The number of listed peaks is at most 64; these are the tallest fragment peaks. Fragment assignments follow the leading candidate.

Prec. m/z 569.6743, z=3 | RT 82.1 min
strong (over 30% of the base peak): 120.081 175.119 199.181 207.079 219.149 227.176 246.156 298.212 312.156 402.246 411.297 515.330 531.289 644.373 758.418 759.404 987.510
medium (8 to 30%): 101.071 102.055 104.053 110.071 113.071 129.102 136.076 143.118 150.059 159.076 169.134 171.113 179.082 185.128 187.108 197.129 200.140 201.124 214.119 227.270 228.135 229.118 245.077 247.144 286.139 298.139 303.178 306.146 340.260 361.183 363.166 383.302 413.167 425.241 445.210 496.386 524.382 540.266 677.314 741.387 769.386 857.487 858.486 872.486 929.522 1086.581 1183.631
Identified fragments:
y1	175.119
y2	303.178
y3	402.246
y4	515.330
y5	644.373
y6	759.404
y7	872.486
y8	987.510
y9	1086.581
y10	1183.631
b2	227.176
b3	340.260
b4	411.297
b5	524.382
y6-H2O	741.387
a2	199.181
a4	383.302
a5	496.386
internal LLA	298.212
internal PVD	312.156
internal LPVD	425.241
internal PVDID	540.266
imm Q	101.071
imm E	102.055
Candidate: ILLALPVDIDELVQR (very high)
Error: +1.9 ppm
Another precursor seems to contribute: FVESVDVAVNLGIDAR (3+), giving y2 246.156, b2 247.144, y3 361.183, y5 531.289, b6 677.314, y7 758.418, y8 857.487

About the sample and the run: Proteolysis: trypsin. The experiment used HCD for fragmentation.